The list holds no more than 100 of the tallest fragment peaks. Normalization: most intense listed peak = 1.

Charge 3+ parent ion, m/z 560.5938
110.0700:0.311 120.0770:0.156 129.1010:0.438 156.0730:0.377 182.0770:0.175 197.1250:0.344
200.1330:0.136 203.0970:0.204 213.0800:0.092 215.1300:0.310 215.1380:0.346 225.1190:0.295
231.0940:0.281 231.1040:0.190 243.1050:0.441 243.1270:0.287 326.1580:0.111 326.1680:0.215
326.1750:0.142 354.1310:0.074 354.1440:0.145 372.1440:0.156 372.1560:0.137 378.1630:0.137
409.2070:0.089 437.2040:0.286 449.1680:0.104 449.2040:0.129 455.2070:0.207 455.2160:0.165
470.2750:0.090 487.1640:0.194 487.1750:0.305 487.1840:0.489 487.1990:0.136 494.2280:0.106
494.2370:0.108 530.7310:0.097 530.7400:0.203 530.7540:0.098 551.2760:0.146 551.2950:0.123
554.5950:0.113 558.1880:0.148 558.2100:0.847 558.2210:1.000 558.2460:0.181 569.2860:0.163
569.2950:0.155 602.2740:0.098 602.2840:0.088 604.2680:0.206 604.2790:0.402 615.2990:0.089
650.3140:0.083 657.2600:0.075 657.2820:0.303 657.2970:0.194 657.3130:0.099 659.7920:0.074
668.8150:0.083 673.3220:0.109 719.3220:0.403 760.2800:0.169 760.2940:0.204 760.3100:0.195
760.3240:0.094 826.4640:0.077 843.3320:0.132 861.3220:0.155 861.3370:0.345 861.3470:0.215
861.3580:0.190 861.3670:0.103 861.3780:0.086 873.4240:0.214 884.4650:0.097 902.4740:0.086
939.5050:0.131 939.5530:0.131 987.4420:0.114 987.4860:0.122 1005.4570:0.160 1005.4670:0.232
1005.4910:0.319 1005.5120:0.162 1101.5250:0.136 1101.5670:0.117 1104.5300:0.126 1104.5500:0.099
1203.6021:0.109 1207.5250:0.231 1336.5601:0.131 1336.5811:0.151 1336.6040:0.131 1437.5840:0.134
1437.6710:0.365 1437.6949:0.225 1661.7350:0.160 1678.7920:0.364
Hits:
  ELTEFAKTCVADESH, 99%
PTMs: none | Mass error: +5.2 ppm | Backbone bonds with an ion: 12 of 14 | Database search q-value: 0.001 | Precursor neutral mass: 1678.760 Da | Order not fixed by the main ion series: E1-L2, A6-K7
Peaks accounted for: 110.07 H immonium, 156.07 y(1), 215.14 a(2), 225.12 b(2)-H2O, 243.11 y(2), 243.13 b(2), 326.17 b(3)-H2O, 354.14 y(3)-H2O, 372.16 y(3), 378.16 int(TEF), 449.20 int(TEFA), 455.22 b(4)-H2O, 487.18 y(4), 530.74 y(10)(2+), 554.60 precursor-H2O(3+), 558.21 y(5), 602.28 b(5)-H2O, 604.28 y(11)(2+), 657.28 y(6), 659.79 y(12)-H2O(2+), 668.82 y(12)(2+), 673.32 b(6)-H2O, 719.32 b(13)(2+), 760.29 y(7), 843.33 y(8)-H2O, 861.34 y(8), 902.47 b(8)-H2O, 1005.47 b(9)-H2O, 1104.53 b(10)-H2O, 1207.53 y(11), 1336.58 y(12), 1437.67 b(13)

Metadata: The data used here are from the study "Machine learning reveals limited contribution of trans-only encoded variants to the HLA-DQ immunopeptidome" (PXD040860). Sample origin: Homo sapiens. Data were acquired on peptides that had not been treated with a protease. Measurements were performed with TripleTOF 5600 as the instrument.